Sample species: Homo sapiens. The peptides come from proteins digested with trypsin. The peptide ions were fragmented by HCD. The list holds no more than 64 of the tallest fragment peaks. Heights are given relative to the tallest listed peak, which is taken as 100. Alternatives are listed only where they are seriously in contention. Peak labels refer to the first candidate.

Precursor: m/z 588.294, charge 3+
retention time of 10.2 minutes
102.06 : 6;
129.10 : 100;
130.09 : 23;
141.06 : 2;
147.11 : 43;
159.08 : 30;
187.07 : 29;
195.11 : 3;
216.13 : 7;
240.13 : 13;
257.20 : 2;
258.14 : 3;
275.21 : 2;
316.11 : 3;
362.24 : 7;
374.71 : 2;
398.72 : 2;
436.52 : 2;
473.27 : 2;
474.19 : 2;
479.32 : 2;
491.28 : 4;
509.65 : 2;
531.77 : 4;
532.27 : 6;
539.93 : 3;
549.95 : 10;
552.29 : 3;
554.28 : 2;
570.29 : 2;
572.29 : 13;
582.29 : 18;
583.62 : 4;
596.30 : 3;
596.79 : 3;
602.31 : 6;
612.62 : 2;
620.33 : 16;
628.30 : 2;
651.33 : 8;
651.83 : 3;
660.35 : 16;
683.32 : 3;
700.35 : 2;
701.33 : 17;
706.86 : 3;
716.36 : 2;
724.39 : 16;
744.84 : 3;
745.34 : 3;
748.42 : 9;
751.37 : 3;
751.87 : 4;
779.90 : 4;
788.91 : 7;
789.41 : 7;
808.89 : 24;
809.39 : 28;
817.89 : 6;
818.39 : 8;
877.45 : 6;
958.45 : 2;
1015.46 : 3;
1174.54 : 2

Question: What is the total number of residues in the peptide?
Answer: It has 15 residues.

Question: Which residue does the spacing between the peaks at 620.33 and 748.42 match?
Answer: Measured gap 128.09 versus residue mass 128.09: a match to lysine (K).

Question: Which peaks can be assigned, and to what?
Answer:
147.11	y1 +K
275.21	y2 +K
362.24	y3 +S
491.28	y4 +E
620.33	y5 +E
748.42	y6 +K
374.71	y6++
877.45	y7 +E
531.77	y9++ +GQ
596.30	y10++ +E
660.35	y11++ +K
724.39	y12++ +K
788.91	y13++ +E
549.95	y14+++ +A
187.07	b2 +DA
316.11	b3 +E
1015.46	b9
572.29	b10++ +K
701.33	b12++ +EE
744.84	b13++ +S
808.89	b14++ +K
129.10	y1-H2O
130.09	y1-NH3
257.20	y2-H2O
473.27	y4-H2O
602.31	y5-H2O
1174.54	y10-NH3
651.33	y11-H2O++
651.83	y11-NH3++
779.90	y13-H2O++
628.30	b11-NH3++
159.08	a2
582.29	prec-H2O+++
216.13	internal SK
240.13	internal EK-H2O
258.14	internal EK
102.06	imm E
596.79	y10++ isotope
745.34	b13++ isotope
789.41	y13++ isotope
809.39	b14++ isotope

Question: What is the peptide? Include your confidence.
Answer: DAEKKEGQEKEESKK
Conf.: near certain